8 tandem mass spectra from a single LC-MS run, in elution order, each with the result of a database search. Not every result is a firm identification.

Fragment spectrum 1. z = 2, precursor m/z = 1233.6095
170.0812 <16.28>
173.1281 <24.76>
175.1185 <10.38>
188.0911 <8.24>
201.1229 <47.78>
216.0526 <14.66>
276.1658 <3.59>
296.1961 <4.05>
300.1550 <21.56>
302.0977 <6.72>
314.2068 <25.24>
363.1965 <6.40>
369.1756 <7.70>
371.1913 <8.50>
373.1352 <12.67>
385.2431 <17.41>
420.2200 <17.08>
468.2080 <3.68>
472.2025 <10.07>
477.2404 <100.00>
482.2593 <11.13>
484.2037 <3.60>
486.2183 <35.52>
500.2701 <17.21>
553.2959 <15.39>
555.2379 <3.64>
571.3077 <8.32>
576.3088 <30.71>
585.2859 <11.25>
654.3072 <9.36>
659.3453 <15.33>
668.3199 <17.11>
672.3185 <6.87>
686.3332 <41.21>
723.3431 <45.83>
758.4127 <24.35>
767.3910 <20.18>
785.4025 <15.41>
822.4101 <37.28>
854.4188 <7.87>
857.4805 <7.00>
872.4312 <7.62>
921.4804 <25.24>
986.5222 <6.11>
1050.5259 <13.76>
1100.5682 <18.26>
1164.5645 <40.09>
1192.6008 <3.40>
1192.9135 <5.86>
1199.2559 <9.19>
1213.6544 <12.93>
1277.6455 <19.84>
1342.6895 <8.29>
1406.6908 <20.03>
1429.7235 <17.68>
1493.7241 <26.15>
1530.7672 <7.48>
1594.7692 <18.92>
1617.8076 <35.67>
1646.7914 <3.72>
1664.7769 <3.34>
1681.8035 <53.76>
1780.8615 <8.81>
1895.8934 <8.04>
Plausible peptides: {"SVLADADVTTSEIN(+0.98)EIVMVGGSTR as its M+1 isotope": "more likely than not, 70%", "none of these": "less likely, 30%"}
Labelled peaks: y1 = 175.1185, y2 = 276.1658, y3 = 363.1965, y4 = 420.2200, y5 = 477.2404, y6 = 576.3088, b7-H2O = 654.3072, b7 = 672.3185, b9-H2O = 854.4188, b9 = 872.4312

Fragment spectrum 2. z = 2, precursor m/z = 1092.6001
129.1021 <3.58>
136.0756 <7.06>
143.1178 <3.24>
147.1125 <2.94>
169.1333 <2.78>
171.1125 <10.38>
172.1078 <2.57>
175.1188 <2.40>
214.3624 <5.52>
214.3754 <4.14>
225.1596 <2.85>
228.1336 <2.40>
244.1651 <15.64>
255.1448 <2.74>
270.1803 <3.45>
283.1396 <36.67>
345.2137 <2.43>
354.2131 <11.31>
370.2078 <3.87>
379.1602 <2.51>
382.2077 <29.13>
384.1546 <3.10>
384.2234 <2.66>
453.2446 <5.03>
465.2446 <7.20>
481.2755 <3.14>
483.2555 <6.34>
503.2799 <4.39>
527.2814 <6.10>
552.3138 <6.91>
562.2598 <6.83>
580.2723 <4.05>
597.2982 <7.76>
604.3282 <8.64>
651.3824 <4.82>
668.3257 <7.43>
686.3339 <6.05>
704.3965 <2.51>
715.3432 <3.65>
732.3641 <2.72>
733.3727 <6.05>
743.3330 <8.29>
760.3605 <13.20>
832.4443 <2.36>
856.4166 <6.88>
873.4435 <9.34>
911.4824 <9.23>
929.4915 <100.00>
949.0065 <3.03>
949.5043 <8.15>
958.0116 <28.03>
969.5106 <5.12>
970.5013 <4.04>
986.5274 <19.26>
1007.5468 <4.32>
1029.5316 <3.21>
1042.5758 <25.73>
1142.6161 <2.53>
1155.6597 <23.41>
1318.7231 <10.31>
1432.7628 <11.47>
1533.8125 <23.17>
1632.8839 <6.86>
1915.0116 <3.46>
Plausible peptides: unidentified

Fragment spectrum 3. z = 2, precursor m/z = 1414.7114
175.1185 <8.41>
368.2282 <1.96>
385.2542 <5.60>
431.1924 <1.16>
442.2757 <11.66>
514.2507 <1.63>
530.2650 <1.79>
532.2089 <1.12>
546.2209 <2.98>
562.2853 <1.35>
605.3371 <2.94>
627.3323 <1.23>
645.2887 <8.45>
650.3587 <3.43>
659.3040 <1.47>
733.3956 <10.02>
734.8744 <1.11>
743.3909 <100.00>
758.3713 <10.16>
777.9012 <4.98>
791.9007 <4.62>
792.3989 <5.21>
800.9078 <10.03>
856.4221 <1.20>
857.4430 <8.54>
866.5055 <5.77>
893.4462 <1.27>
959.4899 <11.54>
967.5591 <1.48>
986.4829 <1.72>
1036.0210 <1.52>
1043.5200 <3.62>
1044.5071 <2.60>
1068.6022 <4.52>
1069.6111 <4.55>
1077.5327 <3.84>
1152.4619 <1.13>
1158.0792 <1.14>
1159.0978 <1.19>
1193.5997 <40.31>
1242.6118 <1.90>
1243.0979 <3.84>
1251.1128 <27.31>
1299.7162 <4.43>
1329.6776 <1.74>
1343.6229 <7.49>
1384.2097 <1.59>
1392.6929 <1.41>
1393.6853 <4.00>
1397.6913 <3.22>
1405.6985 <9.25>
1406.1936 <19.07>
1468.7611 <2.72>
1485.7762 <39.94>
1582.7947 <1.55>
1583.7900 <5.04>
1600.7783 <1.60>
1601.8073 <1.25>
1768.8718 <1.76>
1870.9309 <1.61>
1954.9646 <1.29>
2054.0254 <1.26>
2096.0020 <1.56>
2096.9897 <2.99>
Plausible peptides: {"VLDDAMIVWGQN(+0.98)GEALRPEQGYPIR": "almost certain, 99%"}
Modifications: deamidation on N12
Precursor error: +4.2 ppm
Labelled peaks: y1 = 175.1185, y3-NH3 = 368.2282, y3 = 385.2542, internal DAMI = 431.1924, b5 = 514.2507, y5 = 605.3371, b6 = 645.2887, y6 = 733.3956, y13-NH3²⁺ = 734.8744, y13²⁺ = 743.3909, b7 = 758.3713, y14-H2O²⁺ = 791.9007, y14-NH3²⁺ = 792.3989, y14²⁺ = 800.9078, y15-NH3²⁺ = 856.4221, b8 = 857.4430, y16²⁺ = 893.4462, y8 = 959.4899, y17²⁺ = 986.4829, y18²⁺ = 1036.0210, b9 = 1043.5200, y20²⁺ = 1158.0792, y21²⁺ = 1193.5997, y22²⁺ = 1251.1128, y11 = 1299.7162, b12 = 1343.6229, parent-H2O²⁺ = 1405.6985, parent-NH3²⁺ = 1406.1936, y13-NH3 = 1468.7611, y13 = 1485.7762, y14-H2O = 1582.7947, y14-NH3 = 1583.7900, b19 = 2096.0020, b19 isotope = 2096.9897

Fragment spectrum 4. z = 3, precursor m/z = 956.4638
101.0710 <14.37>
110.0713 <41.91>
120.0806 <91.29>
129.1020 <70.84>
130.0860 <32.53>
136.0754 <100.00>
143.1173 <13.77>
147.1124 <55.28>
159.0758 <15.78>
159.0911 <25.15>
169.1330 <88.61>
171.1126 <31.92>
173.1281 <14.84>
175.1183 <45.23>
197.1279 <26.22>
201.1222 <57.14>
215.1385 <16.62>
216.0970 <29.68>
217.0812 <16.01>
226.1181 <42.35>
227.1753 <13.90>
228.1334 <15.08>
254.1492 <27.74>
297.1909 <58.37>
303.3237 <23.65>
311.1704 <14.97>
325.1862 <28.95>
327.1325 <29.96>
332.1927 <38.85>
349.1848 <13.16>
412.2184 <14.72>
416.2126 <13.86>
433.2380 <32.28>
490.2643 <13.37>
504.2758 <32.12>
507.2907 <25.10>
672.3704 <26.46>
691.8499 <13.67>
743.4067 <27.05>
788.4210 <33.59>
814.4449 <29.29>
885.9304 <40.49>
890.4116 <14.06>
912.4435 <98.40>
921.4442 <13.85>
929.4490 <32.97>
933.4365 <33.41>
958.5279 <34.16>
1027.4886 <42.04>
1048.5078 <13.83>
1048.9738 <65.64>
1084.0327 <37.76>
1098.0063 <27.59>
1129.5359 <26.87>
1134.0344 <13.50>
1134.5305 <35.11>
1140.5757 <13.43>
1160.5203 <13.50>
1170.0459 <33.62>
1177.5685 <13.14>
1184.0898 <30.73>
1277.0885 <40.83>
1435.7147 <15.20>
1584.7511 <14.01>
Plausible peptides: {"AGPVSLFAAYSDVSDEGSHGISNVATGQK as its M+3 isotope": "highly likely, 90%"}
Modifications: none
Labelled peaks: a2 = 101.0710, imm. H = 110.0713, imm. F = 120.0806, y1-H2O = 129.1020, y1-NH3 = 130.0860, imm. Y = 136.0754, y1 = 147.1124, b3 = 226.1181, internal GPV = 254.1492, a4 = 297.1909, b4 = 325.1862, y3 = 332.1927, b5 = 412.2184, y4-NH3 = 416.2126, y4 = 433.2380, y5 = 504.2758, b6-H2O = 507.2907, b7 = 672.3704, b8 = 743.4067, b9 = 814.4449

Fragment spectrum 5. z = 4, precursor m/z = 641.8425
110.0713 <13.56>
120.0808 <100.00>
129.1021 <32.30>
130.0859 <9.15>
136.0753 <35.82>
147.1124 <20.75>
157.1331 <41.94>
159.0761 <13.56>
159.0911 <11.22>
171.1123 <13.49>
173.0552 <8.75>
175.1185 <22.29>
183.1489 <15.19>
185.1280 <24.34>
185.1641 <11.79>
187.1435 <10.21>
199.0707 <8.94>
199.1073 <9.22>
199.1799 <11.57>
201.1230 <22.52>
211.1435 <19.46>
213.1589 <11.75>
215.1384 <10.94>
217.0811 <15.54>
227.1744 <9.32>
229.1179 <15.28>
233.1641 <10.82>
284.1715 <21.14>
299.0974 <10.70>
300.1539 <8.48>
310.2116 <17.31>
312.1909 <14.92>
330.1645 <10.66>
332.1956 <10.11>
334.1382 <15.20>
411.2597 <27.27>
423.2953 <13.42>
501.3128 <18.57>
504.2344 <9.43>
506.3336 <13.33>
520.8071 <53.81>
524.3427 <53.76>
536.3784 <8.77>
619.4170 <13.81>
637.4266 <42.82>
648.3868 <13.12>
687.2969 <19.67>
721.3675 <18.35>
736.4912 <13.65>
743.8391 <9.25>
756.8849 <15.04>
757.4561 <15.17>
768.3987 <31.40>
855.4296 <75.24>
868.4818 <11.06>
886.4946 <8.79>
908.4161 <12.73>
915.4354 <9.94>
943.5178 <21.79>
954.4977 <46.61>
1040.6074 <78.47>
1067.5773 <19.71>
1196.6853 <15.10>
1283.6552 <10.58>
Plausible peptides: {"TPLVILVN(+0.98)GGSASASEIVSGALQDHK": "highly likely, 90%"}
Modifications: deamidation on N8
Precursor error: -3.3 ppm
Labelled peaks: imm. H = 110.0713, y1-H2O = 129.1021, y1-NH3 = 130.0859, y1 = 147.1124, a2 = 171.1123, b2 = 199.1073, y2 = 284.1715, internal PLV = 310.2116, b3 = 312.1909, internal SEI = 330.1645, b4 = 411.2597, internal PLVI = 423.2953, b5-H2O = 506.3336, b5 = 524.3427, internal PLVIL = 536.3784, b6-H2O = 619.4170, b6 = 637.4266, y14²⁺ = 721.3675, b7 = 736.4912, y15²⁺ = 756.8849, y7 = 768.3987, y8 = 855.4296, y9 = 954.4977, y10 = 1067.5773, y12 = 1283.6552

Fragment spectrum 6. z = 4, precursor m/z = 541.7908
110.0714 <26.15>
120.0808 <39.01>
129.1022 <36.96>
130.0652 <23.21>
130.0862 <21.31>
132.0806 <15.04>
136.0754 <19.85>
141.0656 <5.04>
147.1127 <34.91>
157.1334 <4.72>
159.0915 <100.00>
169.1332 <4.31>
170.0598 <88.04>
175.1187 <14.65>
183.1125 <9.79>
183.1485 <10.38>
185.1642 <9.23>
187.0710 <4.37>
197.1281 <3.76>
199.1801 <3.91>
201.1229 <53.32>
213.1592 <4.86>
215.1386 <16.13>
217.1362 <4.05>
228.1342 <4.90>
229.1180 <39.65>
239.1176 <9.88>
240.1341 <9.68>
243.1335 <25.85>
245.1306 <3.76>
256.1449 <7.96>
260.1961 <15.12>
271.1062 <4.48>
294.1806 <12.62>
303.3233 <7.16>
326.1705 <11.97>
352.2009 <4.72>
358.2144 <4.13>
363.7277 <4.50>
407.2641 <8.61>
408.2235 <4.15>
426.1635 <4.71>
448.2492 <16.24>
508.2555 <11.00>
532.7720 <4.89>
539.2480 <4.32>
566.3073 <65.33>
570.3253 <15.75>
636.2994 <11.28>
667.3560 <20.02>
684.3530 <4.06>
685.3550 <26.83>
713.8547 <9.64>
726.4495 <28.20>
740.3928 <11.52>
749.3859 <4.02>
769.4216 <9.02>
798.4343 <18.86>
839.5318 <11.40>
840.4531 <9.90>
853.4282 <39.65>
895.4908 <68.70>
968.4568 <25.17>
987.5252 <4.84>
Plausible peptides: {"INIEQIEAQHFATFLNFK as its M+1 isotope": "about even, 40%", "IN(+0.98)IEQIEAQHFATFLNFK": "about even, 40%", "none of these": "less likely, 20%"}
Labelled peaks (first sequence): imm. H = 110.0714, imm. F = 120.0808, y1-H2O = 129.1022, y1-NH3 = 130.0862, y1 = 147.1127, b2 = 228.1342, y2 = 294.1806, y3 = 408.2235, y6 = 769.4216, y8 = 987.5252

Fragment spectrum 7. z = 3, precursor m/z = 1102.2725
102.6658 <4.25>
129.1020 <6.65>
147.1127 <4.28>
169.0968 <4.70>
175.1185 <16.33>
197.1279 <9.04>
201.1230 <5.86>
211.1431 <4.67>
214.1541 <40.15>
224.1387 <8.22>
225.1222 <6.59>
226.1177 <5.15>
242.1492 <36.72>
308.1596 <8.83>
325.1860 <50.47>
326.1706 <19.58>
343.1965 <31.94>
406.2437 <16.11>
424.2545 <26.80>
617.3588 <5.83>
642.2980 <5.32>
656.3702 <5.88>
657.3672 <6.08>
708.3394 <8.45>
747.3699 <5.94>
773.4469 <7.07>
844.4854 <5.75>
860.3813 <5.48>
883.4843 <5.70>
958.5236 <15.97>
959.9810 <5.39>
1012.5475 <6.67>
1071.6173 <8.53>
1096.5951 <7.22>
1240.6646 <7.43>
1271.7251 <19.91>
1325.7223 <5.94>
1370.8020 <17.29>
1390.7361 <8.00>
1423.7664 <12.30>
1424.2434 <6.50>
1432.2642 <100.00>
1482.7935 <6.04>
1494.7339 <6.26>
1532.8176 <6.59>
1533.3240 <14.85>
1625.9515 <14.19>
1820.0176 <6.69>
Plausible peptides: no reliable match

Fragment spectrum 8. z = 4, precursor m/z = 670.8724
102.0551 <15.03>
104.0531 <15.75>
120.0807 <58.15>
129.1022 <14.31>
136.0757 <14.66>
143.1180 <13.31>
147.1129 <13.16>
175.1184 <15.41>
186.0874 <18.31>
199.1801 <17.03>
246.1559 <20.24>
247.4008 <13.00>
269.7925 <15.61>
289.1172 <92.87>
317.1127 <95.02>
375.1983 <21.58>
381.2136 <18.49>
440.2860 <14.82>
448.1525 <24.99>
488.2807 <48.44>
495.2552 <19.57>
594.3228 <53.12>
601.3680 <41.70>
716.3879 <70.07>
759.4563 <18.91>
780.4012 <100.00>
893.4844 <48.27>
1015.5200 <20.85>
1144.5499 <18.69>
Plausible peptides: {"IGILGVGTVGASVANILENNADIIEAR as its M+1 isotope": "highly likely, 90%"}
Modifications: none
Labelled peaks: imm. E = 102.0551, a2 = 143.1180, y1 = 175.1184, y2 = 246.1559, y3 = 375.1983, y4 = 488.2807, y5 = 601.3680, y6 = 716.3879, y9 = 1015.5200, y10 = 1144.5499

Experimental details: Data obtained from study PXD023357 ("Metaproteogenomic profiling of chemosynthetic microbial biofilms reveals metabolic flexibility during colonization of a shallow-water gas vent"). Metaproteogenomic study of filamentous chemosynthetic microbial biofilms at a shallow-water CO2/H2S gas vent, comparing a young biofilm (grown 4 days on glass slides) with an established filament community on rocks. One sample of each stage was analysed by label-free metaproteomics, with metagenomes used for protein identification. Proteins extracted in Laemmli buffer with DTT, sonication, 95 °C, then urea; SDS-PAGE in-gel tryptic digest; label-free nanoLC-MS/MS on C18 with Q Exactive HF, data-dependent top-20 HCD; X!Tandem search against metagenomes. The sample: organism: microbial mat metagenome (Epsilon- and Gammaproteobacteria); material: filamentous microbial biofilm; setting: shallow-water marine gas vent, about 3 m depth; extract: total protein, Laemmli buffer and urea, in-gel trypsin digest; method: label-free nanoLC-MS/MS, C18, Q Exactive HF, data-dependent acquisition. Digestion enzyme: trypsin.